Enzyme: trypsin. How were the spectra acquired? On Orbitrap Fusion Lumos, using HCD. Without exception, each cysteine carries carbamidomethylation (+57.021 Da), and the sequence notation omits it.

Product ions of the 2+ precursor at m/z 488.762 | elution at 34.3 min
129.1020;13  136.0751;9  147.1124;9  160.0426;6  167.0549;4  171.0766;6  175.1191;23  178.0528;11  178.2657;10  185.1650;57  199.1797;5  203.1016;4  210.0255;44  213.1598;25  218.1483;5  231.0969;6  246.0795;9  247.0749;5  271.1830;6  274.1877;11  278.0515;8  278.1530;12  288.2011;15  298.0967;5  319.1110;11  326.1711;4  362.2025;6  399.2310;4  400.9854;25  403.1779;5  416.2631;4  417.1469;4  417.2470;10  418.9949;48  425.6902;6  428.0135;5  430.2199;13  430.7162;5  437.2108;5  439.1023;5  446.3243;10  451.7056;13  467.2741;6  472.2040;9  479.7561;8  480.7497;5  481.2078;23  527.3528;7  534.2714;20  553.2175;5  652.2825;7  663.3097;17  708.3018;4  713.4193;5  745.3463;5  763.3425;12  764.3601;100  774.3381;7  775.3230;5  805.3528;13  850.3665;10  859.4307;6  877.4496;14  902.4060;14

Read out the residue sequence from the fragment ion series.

The precursor sits at m/z 488.762 with charge 2+, so the neutral mass is 975.509 Da.

Reading from the C-terminal end, the y series starts at water plus a proton (19.018):
y1 175.1191: +156.1013 = R
y2 274.1877: +99.0686 = V
y4 534.2714: +260.0837 = a mass that would fit E + M
y5 663.3097: +129.0383 = E
y6 764.3601: +101.0504 = T
y7 877.4496: +113.0895 = L/I
From: last y ion; to: whole peptide (MH+); difference: 99.07 = V

Sequence with mass gaps: VLTE[260.0837]VR. I and L are not distinguished.

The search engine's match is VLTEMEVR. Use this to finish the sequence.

ME weighs 260.083, for the gap of 260.0837.
Peptide mass: 975.506 Da (calculated).

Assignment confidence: 99%
Assignments: 175.12: y1, 185.17: a2, 213.16: b2, 274.19: y2, 430.22: y7-H2O²⁺, 430.72: y7-NH3²⁺, 479.76: precursor-H2O²⁺, 534.27: y4, 663.31: y5, 764.36: y6, 859.43: y7-H2O, 877.45: y7